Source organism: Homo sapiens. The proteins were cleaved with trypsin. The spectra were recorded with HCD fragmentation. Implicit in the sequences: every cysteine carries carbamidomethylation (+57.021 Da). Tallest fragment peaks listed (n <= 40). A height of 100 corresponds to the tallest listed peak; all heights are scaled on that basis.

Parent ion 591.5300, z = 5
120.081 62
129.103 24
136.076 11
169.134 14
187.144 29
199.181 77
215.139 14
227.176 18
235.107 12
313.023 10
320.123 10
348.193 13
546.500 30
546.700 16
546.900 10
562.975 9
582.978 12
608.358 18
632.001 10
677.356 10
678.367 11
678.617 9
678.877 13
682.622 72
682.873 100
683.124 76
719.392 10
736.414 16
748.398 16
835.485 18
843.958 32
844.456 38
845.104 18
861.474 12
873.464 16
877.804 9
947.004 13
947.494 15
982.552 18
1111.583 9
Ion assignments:
y4: 608.358
y5: 736.414
y6: 835.485
y7: 982.552
y8: 1111.583
y20+++: 844.456
b2: 227.176
y1-H2O: 129.103
y5-NH3: 719.392
a2: 199.181
Imm-F: 120.081
Candidate: IIPVDKLVKGKFQDNFEFVQWFKK
Chance of being right: 90%
Modifications: none
Calculated mass: 2952.6266 Da
Precursor error: -4.4 ppm
Protein match: Microtubule-associated protein RP/EB family member 1 (MAPRE1, Q15691)
Order taken from the database: P3-V4, D5-F16, W21-K24